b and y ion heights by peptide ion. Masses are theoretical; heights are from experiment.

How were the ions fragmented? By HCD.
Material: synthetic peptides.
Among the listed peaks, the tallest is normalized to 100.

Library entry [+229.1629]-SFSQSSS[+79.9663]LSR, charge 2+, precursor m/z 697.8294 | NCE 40
175.119: 100 y1+
262.151: 14 y2+
317.202: 43 b1+
375.235: 14 y3+
464.271: 25 b2+
551.303: 26 b3+
679.361: 37 b4+
766.393: 35 b5+
853.425: 4 b6+

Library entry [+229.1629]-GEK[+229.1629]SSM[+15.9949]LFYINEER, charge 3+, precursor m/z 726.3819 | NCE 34
175.119: 82 y1+
304.162: 100 y2+
416.234: 9 b2+
430.766: 9 b4++
474.282: 27 b5++
547.247: 9 y4+
547.799: 27 b6++
604.341: 27 b7++
660.331: 9 y5+
677.876: 36 b8++
759.407: 18 b9++
823.394: 18 y6+

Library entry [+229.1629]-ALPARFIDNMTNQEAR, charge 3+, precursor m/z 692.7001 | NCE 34
175.119: 72 y1+
246.156: 66 y2+
301.207: 41 b1+
369.745: 31 b5++
375.199: 7 y3+
414.291: 72 b2+
443.279: 7 b6++
503.257: 10 y4+
557.335: 100 b8++
582.381: 17 b4+
614.356: 34 b9++
617.300: 14 y5+
679.876: 24 b10++
718.348: 24 y6+
730.400: 14 b11++
787.422: 31 b12++
831.904: 17 y14++
849.388: 14 y7+
851.451: 21 b13++
888.446: 7 y15++
915.972: 17 b14++
963.431: 93 y8+
1078.458: 31 y9+
1113.662: 7 b8+
1191.542: 14 y10+
1227.705: 17 b9+
1338.611: 10 y11+

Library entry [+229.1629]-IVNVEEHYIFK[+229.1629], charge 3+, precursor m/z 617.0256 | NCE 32
343.254: 7 b1+
376.276: 25 y1+
442.323: 4 b2+
468.779: 19 y5++
523.344: 72 y2+
525.793: 100 b7++
533.300: 5 y6++
556.366: 13 b3+
597.821: 2 y7++
607.324: 50 b8++
636.428: 80 y3+
647.356: 1 y8++
655.434: 15 b4+
663.866: 16 b9++
737.401: 3 b10++
753.911: 3 y10++
784.477: 30 b5+
799.492: 57 y4+
913.519: 76 b6+
936.550: 5 y5+
1050.578: 4 b7+
1065.593: 2 y6+
1194.636: 1 y7+

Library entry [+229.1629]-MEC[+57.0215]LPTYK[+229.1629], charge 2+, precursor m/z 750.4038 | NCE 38
361.211: 38 b1+
376.276: 48 y1+
490.253: 45 b2+
539.339: 28 y2+
640.387: 12 y3+
650.284: 78 b3+
737.440: 100 y4+
763.368: 41 b4+
850.524: 8 y5+
860.421: 3 b5+
961.468: 6 b6+
1010.554: 7 y6+
1124.532: 2 b7+
1139.597: 5 y7+

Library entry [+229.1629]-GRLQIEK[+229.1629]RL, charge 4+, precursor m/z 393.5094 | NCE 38
132.102: 12 y1+
222.150: 41 b2++
278.692: 6 b3++
287.192: 24 b1+
288.203: 12 y2+
323.234: 53 y3++
342.721: 65 b4++
387.755: 100 y4++
399.263: 29 b5++
428.612: 65 b7+++
444.297: 65 y5++
463.785: 59 b6++
508.327: 59 y6++
556.377: 24 b3+
564.869: 35 y7++

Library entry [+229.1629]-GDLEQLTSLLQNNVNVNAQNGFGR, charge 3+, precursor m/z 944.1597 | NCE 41
175.119: 15 y1+
232.140: 10 y2+
287.192: 3 b1+
379.209: 4 y3+
402.219: 25 b2+
436.230: 16 y4+
515.303: 35 b3+
550.273: 9 y5+
644.345: 60 b4+
678.332: 6 y6+
749.369: 11 y7+
772.404: 100 b5+
863.412: 23 y8+
885.488: 28 b6+
962.480: 9 y9+
973.496: 2 y18++
986.536: 12 b7+
1073.568: 16 b8+
1076.523: 26 y10+
1175.592: 7 y11+
1186.652: 7 b9+
1272.644: 2 y23++
1289.635: 5 y12+
1299.736: 4 b10+
1403.677: 6 y13+
1427.794: 2 b11+
1531.736: 4 y14+

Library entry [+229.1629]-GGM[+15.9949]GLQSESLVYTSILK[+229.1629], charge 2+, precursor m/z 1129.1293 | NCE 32
287.192: 10 b1+
344.213: 9 b2+
376.276: 100 y1+
489.360: 55 y2+
602.444: 19 y3+
661.354: 9 b5+
689.476: 32 y4+
789.413: 13 b6+
790.524: 28 y5+
876.445: 6 b7+
953.587: 44 y6+
1005.487: 10 b8+
1052.655: 23 y7+
1165.739: 13 y8+
1205.603: 11 b10+
1252.771: 15 y9+
1304.672: 11 b11+
1381.814: 10 y10+
1468.846: 15 y11+
1596.905: 7 y12+

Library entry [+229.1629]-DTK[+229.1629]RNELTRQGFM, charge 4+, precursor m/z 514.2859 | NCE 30
150.058: 45 y1+
297.127: 11 y2+
320.539: 26 b4+++
345.197: 51 b1+
358.554: 12 b5+++
401.568: 58 b6+++
402.255: 16 b3++
439.263: 11 b7+++
524.979: 27 b9+++
570.649: 100 y12+++
635.695: 7 b12+++
739.356: 14 y6+
852.440: 19 y7+
981.482: 7 y8+
1095.525: 5 y9+

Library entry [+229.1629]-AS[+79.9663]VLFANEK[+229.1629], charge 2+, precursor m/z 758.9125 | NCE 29
301.207: 74 b1+
376.276: 70 y1+
468.206: 48 b2+
505.318: 28 y2+
567.274: 17 b3+
619.361: 47 y3+
680.358: 67 b4+
690.398: 90 y4+
827.427: 31 b5+
837.467: 100 y5+
898.464: 13 b6+
950.551: 80 y6+
1012.507: 5 b7+
1049.619: 76 y7+
1141.549: 11 b8+
1216.618: 8 y8+

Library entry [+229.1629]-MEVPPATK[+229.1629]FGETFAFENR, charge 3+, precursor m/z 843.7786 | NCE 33
175.119: 43 y1+
289.162: 71 y2+
361.211: 29 b1+
490.253: 100 b2+
589.322: 100 b3+
656.889: 14 b8++
823.455: 29 b11++
838.436: 57 y12++
884.426: 14 y7+
971.007: 57 y15++

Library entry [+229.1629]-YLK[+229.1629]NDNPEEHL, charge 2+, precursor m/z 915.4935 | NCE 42
269.161: 75 y2+
393.234: 46 b1+
398.203: 11 y3+
506.318: 27 b2+
546.826: 100 b5++
603.848: 58 b6++
624.299: 14 y5+
652.374: 17 b7++
716.895: 33 b8++
738.342: 5 y6+
781.417: 17 b9++
849.946: 3 b10++
863.576: 12 b3+
1092.645: 35 b5+
1206.688: 21 b6+
1432.784: 6 b8+

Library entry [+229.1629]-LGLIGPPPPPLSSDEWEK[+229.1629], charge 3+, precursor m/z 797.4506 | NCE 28
343.254: 1 b1+
346.202: 1 y3++
376.276: 21 y1+
400.276: 4 b2+
505.318: 26 y2+
513.360: 14 b3+
626.444: 14 b4+
660.338: 3 y9++
683.465: 100 b5+
691.398: 24 y3+
708.864: 17 y10++
757.390: 21 y11++
780.518: 19 b6+
805.917: 25 y12++
820.440: 11 y4+
854.443: 11 y13++
877.571: 3 b7+
882.954: 2 y14++
935.467: 8 y5+
974.624: 2 b8+
1022.499: 10 y6+
1109.531: 10 y7+
1222.615: 3 y8+
1281.813: 3 b11+
1319.668: 17 y9+
1416.721: 20 y10+
1455.877: 1 b13+
1513.774: 8 y11+
1610.826: 2 y12+